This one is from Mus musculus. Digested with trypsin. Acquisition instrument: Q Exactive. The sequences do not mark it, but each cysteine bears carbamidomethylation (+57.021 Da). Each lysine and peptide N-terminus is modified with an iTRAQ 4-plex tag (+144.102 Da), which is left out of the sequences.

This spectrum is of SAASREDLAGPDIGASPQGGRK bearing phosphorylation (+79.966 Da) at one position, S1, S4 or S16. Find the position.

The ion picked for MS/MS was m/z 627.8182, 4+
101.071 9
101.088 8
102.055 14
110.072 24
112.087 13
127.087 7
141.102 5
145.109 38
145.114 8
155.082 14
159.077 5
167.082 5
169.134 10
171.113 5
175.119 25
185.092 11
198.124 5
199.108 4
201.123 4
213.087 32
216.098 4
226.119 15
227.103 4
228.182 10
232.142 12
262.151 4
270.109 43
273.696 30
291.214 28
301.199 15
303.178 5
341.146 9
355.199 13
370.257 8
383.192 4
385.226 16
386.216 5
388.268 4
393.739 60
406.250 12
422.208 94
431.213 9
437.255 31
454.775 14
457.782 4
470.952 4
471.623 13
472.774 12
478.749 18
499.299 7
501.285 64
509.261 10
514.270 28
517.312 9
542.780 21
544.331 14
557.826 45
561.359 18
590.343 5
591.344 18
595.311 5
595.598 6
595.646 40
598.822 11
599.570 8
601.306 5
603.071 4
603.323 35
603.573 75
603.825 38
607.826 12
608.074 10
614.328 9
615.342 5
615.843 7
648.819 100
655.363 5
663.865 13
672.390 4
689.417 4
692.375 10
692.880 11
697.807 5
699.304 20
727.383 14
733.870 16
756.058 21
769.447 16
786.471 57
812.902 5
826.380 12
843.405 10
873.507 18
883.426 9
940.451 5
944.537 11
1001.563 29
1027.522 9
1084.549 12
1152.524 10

Position of the modification: S4. Written out: SAAS[Phospho]REDLAGPDIGASPQGGRK. Looking at b1 at 232.142 and b2 at 303.178, the match is with S4, not with S1. When tested against y7^2 at 437.255, y9^2 at 501.285 and y10^2 at 557.826, the placement at S4 holds and the placement at S16 does not.

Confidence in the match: probable, 95%
What each peak is: [(101.07, "immonium Q"), (102.06, "immonium E"), (112.09, "immonium R-17"), (127.09, "int(GP-28)"), (145.11, "tag ion"), (155.08, "int(GP)"), (159.08, "int(AS)"), (167.08, "int(SP-18)"), (171.11, "int(IG)"), (185.09, "int(SP)"), (198.12, "int(PQ-28)"), (213.09, "int(PD)"), (216.10, "int(GAS)"), (226.12, "int(PQ)"), (232.14, "b1"), (270.11, "int(GPD)"), (291.21, "y1"), (303.18, "b2"), (341.15, "int(AGPD)"), (383.19, "int(GPDI)"), (385.23, "y6-17^2"), (393.74, "y6^2"), (422.21, "b7-98^2"), (437.26, "y7^2"), (472.77, "y8^2"), (478.75, "b8-98^2"), (501.29, "y9^2"), (514.27, "b9-98^2"), (542.78, "b10-98^2"), (544.33, "y4-17"), (557.83, "y10^2"), (561.36, "y4"), (603.32, "prec-98^4"), (603.57, "prec-98^4+i"), (603.83, "prec-98^4+2i"), (615.34, "y11^2"), (615.84, "y11^2+i"), (648.82, "b12-98^2"), (663.87, "y12^2"), (672.39, "y5-17"), (689.42, "y5"), (692.38, "y13^2"), (692.88, "y13^2+i"), (697.81, "b12^2"), (733.87, "b14-98^2"), (769.45, "y6-17"), (786.47, "y6"), (812.90, "b16-98^2"), (843.41, "b7-98"), (873.51, "y7"), (944.54, "y8"), (1001.56, "y9"), (1027.52, "b9-98"), (1084.55, "b10-98")]